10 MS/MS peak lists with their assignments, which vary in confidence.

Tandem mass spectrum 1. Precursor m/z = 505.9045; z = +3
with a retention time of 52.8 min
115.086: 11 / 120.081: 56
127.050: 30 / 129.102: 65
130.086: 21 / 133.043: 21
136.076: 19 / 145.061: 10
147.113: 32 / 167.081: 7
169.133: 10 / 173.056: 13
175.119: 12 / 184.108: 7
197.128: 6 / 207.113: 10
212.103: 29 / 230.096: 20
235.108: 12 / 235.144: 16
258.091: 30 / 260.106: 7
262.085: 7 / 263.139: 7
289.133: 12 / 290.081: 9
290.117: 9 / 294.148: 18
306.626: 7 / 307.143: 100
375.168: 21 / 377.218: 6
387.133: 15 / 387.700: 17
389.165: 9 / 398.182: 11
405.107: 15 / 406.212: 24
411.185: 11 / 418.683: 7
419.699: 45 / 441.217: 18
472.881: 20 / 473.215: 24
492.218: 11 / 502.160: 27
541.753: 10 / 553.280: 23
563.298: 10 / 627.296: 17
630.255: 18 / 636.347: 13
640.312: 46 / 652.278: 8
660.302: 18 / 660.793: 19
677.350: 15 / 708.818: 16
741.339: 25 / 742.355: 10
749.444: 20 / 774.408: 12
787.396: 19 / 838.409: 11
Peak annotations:
m/z 120.08: immonium F
m/z 129.10: y1-H2O
m/z 130.09: y1-NH3
m/z 133.04: immonium C(cam)
m/z 147.11: y1
m/z 169.13: a2
m/z 197.13: b2
m/z 289.13: y2-H2O
m/z 290.12: y2-NH3
m/z 307.14: y2
m/z 387.13: internal PC[Carbamidomethyl]E
m/z 405.11: internal C[Carbamidomethyl]ED
m/z 406.21: y3
m/z 472.88: y11+++
m/z 473.22: b8-H2O++
m/z 502.16: internal PC[Carbamidomethyl]ED
m/z 553.28: y4
m/z 630.26: internal PC[Carbamidomethyl]EDK
m/z 640.31: y5
m/z 708.82: y11++
Best hit: VPC[Carbamidomethyl]EDKFSFVC[Carbamidomethyl]K [confident]
Mass error: +1.3 ppm; Protein match: Lithostathine-1-alpha (REG1A, P05451); Location: 152-163; Protein's organism: Homo sapiens

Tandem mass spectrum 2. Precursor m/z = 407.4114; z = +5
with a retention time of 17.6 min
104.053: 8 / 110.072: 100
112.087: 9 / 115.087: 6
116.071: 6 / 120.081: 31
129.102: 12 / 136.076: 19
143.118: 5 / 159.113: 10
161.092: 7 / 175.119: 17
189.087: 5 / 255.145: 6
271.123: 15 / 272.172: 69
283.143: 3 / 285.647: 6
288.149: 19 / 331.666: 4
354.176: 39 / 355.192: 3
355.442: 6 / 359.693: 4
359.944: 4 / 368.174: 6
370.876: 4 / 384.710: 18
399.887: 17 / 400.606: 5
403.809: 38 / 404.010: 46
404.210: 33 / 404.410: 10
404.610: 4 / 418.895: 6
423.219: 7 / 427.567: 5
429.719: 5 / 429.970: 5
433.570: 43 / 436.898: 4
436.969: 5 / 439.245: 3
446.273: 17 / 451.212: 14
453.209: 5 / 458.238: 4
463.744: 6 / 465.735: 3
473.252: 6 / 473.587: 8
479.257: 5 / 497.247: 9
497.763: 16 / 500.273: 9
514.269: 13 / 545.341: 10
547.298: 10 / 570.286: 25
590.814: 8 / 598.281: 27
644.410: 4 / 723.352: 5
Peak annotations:
m/z 104.05: immonium M
m/z 110.07: immonium H
m/z 112.09: immonium R-NH3
m/z 120.08: immonium F
m/z 136.08: immonium Y
m/z 161.09: internal TS-CO
m/z 175.12: y1
m/z 189.09: internal TS
m/z 255.15: y2-NH3
m/z 271.12: b2-NH3
m/z 272.17: y2
m/z 288.15: b2
m/z 368.17: b5++
m/z 370.88: y10+++
m/z 384.71: y7++
m/z 399.89: y11+++
m/z 403.81: p-H2O^5
m/z 404.01: p-NH3^5
m/z 404.21: p-NH3^5 iso1
m/z 404.41: p-NH3^5 iso2
m/z 404.61: p-NH3^5 iso3
m/z 423.22: a3
m/z 433.57: y12+++
m/z 451.21: b3
m/z 453.21: b7-H2O++
m/z 458.24: y4
m/z 479.26: y13+++
m/z 497.25: internal PGRGE
m/z 497.76: y9-NH3++
m/z 547.30: y10-NH3++
m/z 570.29: a4
m/z 590.81: y11-NH3++
m/z 598.28: b4
Best hit: MRYFHTSVSRPGRGEPR [confident]
Mass error: +1.6 ppm

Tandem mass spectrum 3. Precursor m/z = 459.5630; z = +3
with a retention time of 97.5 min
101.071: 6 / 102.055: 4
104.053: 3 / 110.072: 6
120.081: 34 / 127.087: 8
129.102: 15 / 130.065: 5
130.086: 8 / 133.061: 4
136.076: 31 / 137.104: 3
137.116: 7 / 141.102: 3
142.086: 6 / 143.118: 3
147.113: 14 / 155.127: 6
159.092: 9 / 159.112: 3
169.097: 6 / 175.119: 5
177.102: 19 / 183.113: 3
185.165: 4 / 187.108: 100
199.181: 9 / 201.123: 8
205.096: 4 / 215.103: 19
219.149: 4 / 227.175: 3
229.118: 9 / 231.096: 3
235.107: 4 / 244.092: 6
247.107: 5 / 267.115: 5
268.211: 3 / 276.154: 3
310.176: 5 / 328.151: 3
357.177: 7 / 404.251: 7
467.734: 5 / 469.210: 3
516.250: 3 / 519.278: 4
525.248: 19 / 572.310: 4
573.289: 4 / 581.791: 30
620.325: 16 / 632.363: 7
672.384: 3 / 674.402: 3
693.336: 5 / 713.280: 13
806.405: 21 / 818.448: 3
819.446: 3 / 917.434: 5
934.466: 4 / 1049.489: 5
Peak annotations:
m/z 101.07: immonium Q
m/z 102.06: immonium E
m/z 129.10: y1-H2O
m/z 130.09: y1-NH3
m/z 147.11: y1
m/z 159.09: immonium W
m/z 187.11: a2
m/z 201.12: internal LD-CO
m/z 215.10: b2
m/z 229.12: internal LD
m/z 244.09: internal DQ
m/z 276.15: y2
m/z 310.18: b3-H2O
m/z 357.18: internal LDQ
m/z 404.25: y3
m/z 467.73: y7++
m/z 519.28: y4
m/z 525.25: y8++
m/z 581.79: y9++
m/z 620.33: y5
m/z 806.41: y6
m/z 917.43: y7-NH3
m/z 934.47: y7
m/z 1049.49: y8
Best hit: DVLDQWTDKEK [fairly confident]
Mass error: +3.8 ppm

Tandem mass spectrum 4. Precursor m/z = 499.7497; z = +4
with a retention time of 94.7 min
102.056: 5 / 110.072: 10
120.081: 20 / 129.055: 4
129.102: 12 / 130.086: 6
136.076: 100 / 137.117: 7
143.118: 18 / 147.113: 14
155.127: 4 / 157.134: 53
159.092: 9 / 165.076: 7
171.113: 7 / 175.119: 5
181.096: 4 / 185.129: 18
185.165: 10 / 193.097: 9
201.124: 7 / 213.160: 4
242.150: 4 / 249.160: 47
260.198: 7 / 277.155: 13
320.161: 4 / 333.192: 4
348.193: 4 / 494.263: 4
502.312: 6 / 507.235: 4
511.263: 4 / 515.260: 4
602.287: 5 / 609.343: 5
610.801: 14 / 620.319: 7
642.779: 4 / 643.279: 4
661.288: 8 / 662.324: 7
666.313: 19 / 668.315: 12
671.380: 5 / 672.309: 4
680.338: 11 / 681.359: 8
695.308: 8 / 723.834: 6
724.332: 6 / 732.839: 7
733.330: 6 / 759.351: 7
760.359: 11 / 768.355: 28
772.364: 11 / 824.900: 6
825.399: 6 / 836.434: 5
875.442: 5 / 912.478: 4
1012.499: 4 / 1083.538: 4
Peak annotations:
m/z 102.06: immonium E
m/z 110.07: immonium H
m/z 129.10: y1-H2O
m/z 130.09: y1-NH3
m/z 136.08: immonium Y
m/z 147.11: y1
m/z 157.13: a2
m/z 159.09: immonium W
m/z 185.13: b2
m/z 249.16: internal LY-CO
m/z 260.20: y2
m/z 277.16: internal LY
m/z 348.19: b3
m/z 602.29: y9-NH3++
m/z 609.34: y4
m/z 610.80: y9++
m/z 668.32: y10++
m/z 723.83: y11-H2O++
m/z 724.33: y11-H2O++ iso1
m/z 732.84: y11++
m/z 759.35: b7-NH3
m/z 768.36: y12++
m/z 824.90: y13++
m/z 825.40: y13++ iso1
m/z 875.44: y6
m/z 1012.50: y7
m/z 1083.54: y8
Best hit: ALYLAEN[Deamidated]HAHHEWYLK [confident]
Mass error: +2.9 ppm; Protein match: Vacuolar protein sorting-associated protein 11 homolog (VPS11, Q9H270); Location: 502-517; Protein's organism: Homo sapiens

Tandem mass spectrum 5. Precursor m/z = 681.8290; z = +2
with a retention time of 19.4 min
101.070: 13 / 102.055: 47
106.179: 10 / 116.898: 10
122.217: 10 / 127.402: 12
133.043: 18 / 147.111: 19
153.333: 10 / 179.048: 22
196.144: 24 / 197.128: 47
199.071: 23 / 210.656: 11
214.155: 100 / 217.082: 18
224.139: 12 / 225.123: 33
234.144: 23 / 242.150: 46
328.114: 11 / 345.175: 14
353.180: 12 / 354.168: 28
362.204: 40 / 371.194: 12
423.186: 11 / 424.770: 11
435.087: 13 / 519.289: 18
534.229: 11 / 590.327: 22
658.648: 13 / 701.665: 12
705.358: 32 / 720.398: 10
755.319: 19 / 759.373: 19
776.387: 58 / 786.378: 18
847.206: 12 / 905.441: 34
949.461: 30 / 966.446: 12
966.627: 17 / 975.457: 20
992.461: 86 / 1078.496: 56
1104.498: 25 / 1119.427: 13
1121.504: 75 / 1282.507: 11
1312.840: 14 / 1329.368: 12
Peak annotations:
m/z 101.07: a1
m/z 102.06: immonium E
m/z 147.11: y1
m/z 199.07: internal ES-H2O
m/z 214.16: a2
m/z 217.08: internal ES
m/z 224.14: b2-H2O
m/z 225.12: b2-NH3
m/z 234.14: y2
m/z 242.15: b2
m/z 345.18: y3-H2O
m/z 353.18: y6++
m/z 354.17: b3-NH3
m/z 371.19: b3
m/z 519.29: y4
m/z 590.33: y5
m/z 705.36: y6
m/z 755.32: b7-H2O
m/z 759.37: y7-NH3
m/z 776.39: y7
m/z 905.44: y8
m/z 975.46: y9-NH3
m/z 992.46: y9
m/z 1104.50: y10-NH3
m/z 1121.50: y10
Best hit: QLESEADARQ[Deamidated]SK [leaning]; or QLESEADAR[Deamidated]QSK [doubtful]
Protein match: Trichohyalin (TCHH, Q07283); Location: 707-718; Protein's organism: Homo sapiens

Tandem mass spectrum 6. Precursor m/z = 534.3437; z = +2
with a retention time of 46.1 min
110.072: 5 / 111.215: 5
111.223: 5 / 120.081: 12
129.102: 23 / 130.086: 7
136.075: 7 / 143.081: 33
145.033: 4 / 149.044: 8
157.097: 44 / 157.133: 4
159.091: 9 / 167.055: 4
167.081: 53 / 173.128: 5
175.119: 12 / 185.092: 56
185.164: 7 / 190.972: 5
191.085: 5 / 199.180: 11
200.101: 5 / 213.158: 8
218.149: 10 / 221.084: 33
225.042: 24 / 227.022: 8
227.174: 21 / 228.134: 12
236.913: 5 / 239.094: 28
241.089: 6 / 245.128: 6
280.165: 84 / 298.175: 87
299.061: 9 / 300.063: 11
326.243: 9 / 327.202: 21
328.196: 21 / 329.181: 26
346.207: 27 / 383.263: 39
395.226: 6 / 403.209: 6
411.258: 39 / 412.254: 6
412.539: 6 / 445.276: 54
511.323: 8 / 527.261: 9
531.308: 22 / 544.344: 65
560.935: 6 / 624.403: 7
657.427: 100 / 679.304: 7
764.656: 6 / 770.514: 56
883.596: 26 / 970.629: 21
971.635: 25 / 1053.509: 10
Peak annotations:
m/z 129.10: y1-H2O
m/z 130.09: y1-NH3
m/z 157.10: a2
m/z 167.08: b2-H2O
m/z 185.09: b2
m/z 185.16: internal IV-CO
m/z 199.18: internal LI-CO
m/z 200.10: internal QA
m/z 213.16: internal IV
m/z 218.15: y2
m/z 227.17: internal LI
m/z 228.13: internal VQ
m/z 280.17: b3-H2O
m/z 298.18: b3
m/z 326.24: internal IIV
m/z 327.20: internal VVQ
m/z 328.20: y3-H2O
m/z 329.18: y3-NH3
m/z 346.21: y3
m/z 383.26: a4
m/z 411.26: b4
m/z 445.28: y4
m/z 544.34: y5
m/z 657.43: y6
m/z 770.51: y7
m/z 883.60: y8
m/z 970.63: y9
m/z 971.64: y9 iso1
Best hit: PSLIIVVQAK [confident]
Mass error: -2.0 ppm; Protein match: Protein ABHD18 (ABHD18, Q0P651); Location: 364-373; Protein's organism: Homo sapiens

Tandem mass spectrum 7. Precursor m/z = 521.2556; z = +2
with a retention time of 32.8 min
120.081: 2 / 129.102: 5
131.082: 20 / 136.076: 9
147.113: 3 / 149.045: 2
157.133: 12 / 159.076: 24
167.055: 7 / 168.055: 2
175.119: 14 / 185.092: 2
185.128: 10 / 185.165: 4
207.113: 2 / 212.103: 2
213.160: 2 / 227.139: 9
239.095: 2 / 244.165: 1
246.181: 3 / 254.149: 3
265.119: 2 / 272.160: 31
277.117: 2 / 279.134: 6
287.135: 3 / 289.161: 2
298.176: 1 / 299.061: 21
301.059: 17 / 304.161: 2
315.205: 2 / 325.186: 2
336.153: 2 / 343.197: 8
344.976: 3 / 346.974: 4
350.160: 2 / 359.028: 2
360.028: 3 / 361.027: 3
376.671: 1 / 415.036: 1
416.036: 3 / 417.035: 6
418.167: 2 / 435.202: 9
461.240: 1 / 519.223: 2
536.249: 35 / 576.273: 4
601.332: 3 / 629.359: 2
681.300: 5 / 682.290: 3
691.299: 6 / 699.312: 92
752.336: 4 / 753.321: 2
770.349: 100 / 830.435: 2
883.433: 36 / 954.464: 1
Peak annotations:
m/z 131.08: a2
m/z 136.08: immonium Y
m/z 157.13: internal AL-CO
m/z 159.08: b2
m/z 175.12: y1
m/z 185.13: internal AL
m/z 244.17: a3
m/z 254.15: b3-H2O
m/z 265.12: internal YT
m/z 272.16: b3
m/z 287.14: y2-NH3
m/z 304.16: y2
m/z 325.19: b4-H2O
m/z 336.15: internal AYT
m/z 343.20: b4
m/z 350.16: y5++
m/z 376.67: y6-H2O++
m/z 435.20: y3
m/z 519.22: y4-NH3
m/z 536.25: y4
m/z 681.30: y5-H2O
m/z 682.29: y5-NH3
m/z 699.31: y5
m/z 752.34: y6-H2O
m/z 753.32: y6-NH3
m/z 770.35: y6
m/z 883.43: y7
m/z 954.46: y8
Best hit: SALAYTMER [confident]
Mass error: +0.5 ppm; Protein match: Glutamate dehydrogenase 2, mitochondrial (GLUD2, P49448); Location: 508-516; Protein's organism: Homo sapiens

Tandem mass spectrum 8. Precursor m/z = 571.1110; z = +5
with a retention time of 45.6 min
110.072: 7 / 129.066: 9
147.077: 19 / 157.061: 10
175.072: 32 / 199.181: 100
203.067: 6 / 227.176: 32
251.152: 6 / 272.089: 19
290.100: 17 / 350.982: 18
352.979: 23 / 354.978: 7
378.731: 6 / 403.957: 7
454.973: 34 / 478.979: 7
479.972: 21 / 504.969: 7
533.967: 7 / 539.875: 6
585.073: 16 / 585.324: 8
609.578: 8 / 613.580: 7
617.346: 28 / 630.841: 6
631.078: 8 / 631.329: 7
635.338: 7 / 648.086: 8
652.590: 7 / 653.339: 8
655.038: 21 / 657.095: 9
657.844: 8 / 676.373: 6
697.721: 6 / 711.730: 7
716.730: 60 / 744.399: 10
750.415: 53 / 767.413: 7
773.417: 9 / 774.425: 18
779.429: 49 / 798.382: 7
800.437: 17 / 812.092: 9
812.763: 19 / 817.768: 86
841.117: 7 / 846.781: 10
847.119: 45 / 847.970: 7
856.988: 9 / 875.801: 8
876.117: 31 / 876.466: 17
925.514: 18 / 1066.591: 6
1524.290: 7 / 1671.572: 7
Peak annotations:
m/z 110.07: immonium H
m/z 199.18: a2
m/z 227.18: b2
m/z 533.97: y13+++
m/z 617.35: y15+++
m/z 655.04: y16+++
m/z 697.72: y17+++
m/z 716.73: y18+++
m/z 750.42: y19+++
m/z 779.43: y20+++
m/z 800.44: y13++
m/z 817.77: y21+++
m/z 846.78: y22+++
m/z 847.97: y14-H2O++
m/z 856.99: y14++
m/z 875.80: y23+++
m/z 925.51: y15++
Best hit: IISSDSTGQLHLLM[Oxidation]VNETRPRLQKV [fairly confident]
Mass error: -7.0 ppm; Protein match: Diphthine methyltransferase (DPH7, Q9BTV6); Location: 164-188; Protein's organism: Homo sapiens

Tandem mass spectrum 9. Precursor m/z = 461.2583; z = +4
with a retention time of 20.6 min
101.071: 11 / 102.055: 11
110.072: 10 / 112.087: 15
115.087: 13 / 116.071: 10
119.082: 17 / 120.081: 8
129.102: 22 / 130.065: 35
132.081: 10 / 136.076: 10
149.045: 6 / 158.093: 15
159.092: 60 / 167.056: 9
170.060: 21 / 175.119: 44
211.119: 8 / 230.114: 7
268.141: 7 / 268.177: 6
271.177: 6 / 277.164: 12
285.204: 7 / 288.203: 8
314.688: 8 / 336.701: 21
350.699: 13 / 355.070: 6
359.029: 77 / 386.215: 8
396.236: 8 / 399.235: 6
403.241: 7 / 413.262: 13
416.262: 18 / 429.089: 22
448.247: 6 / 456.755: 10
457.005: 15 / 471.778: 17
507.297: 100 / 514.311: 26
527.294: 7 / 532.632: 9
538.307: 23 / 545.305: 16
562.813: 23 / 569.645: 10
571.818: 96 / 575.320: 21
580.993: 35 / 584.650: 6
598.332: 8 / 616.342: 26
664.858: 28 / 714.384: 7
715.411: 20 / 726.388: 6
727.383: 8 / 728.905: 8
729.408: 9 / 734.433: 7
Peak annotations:
m/z 101.07: immonium Q
m/z 102.06: immonium E
m/z 112.09: immonium R-NH3
m/z 158.09: y1-NH3
m/z 159.09: immonium W
m/z 175.12: y1
m/z 230.11: b2
m/z 271.18: y2-NH3
m/z 285.20: internal RK
m/z 288.20: y2
m/z 350.70: b5++
m/z 386.22: b3
m/z 399.24: y3-NH3
m/z 413.26: internal QRK
m/z 416.26: y3
m/z 456.76: p-H2O++++
m/z 457.01: p-NH3++++
m/z 471.78: y8++
m/z 507.30: y9++
m/z 514.31: b4
m/z 527.29: y4-H2O
m/z 538.31: y13+++
m/z 545.31: y4
m/z 562.81: y10-H2O++
m/z 571.82: y10++
m/z 580.99: y14+++
m/z 598.33: y5-H2O
m/z 616.34: y5
m/z 664.86: y11++
m/z 715.41: y6
m/z 728.91: y12++
m/z 729.41: y12++ iso1
Best hit: TQRKWEAARVAEQLR [confident]
Mass error: +1.1 ppm

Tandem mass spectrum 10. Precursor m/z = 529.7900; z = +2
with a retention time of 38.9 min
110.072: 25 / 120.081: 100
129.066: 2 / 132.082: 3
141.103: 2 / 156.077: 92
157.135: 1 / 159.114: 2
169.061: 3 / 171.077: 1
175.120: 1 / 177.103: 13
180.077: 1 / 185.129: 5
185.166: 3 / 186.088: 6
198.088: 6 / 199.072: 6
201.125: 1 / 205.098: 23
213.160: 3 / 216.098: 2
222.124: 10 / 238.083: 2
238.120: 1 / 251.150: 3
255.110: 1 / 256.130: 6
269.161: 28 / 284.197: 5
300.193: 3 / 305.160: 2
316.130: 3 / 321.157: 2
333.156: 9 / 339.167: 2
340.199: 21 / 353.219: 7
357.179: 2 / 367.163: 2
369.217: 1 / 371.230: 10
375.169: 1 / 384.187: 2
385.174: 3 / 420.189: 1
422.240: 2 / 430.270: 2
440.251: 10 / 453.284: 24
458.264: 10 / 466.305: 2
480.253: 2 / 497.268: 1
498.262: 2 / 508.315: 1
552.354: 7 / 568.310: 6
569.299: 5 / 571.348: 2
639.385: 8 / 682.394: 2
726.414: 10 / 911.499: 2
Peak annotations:
m/z 110.07: immonium H
m/z 120.08: immonium F
m/z 156.08: y1
m/z 157.14: internal LA-CO
m/z 177.10: a2
m/z 185.13: internal LA
m/z 185.17: internal VL-CO
m/z 186.09: internal GQ
m/z 198.09: internal QS-H2O
m/z 205.10: b2
m/z 213.16: internal VL
m/z 216.10: internal QS
m/z 251.15: y2-H2O
m/z 269.16: y2
m/z 284.20: internal VLA
m/z 300.19: internal SVL
m/z 305.16: a3
m/z 316.13: b3-NH3
m/z 333.16: b3
m/z 340.20: y3
m/z 371.23: internal SVLA
m/z 420.19: b4
m/z 453.28: y4
m/z 552.35: y5
m/z 639.39: y6
m/z 726.41: y7
m/z 911.50: y9
Best hit: FGQSSVLAIH [fairly confident]
Mass error: +9.3 ppm; Protein match: Zinc finger protein 768 (ZNF768, Q9H5H4); Location: 438-447; Protein's organism: Homo sapiens

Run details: The sample material stems from Homo sapiens. Precursor fragmentation: HCD.